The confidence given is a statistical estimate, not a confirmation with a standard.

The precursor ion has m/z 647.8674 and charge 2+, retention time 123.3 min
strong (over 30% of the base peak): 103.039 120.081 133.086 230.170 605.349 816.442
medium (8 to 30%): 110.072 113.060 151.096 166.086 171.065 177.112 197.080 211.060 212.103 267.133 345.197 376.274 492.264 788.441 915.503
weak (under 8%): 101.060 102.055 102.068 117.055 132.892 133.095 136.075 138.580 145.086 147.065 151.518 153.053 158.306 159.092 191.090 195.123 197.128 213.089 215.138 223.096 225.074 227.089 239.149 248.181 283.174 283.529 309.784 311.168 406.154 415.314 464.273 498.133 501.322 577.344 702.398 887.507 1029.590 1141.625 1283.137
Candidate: (+229.16)-DFLPNVITF, probability 0.99
PTMs: a TMT 6/10/11-plex tag on the N-terminus
Calculated monoisotopic mass: 1293.7172 Da
Cleavages seen: 8 of 8
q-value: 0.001
Protein match: Ig mu chain C region (IGHM, A0A3Q2H908)
Protein positions: 161-169
Protein's organism: Equus caballus
Specificity: one end was not made by the enzyme
Stretches of unproven order: none
Assigned peaks: {"120.081": "imm F", "166.086": "y1", "230.170": "whole tag", "267.133": "y2", "311.168": "internal PNV", "345.197": "b1", "464.273": "a2", "492.264": "b2", "605.349": "b3", "702.398": "b4", "816.442": "b5", "915.503": "b6"}

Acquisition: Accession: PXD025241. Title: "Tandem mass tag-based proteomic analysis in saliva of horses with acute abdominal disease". Source species: Equus caballus. The study asks how the salivary proteome of horses changes with acute abdominal disease, to find possible biomarkers. Saliva from diseased horses and healthy horses was labelled with TMT 6-plex and run in multiplexed sets, each containing a pooled internal standard. Conditions of this sample: material: saliva; mixed conditions: acute abdominal disease and healthy horses with pooled internal standard. Digestion of the proteins employed trypsin. Mass spectrometer: Q Exactive Plus.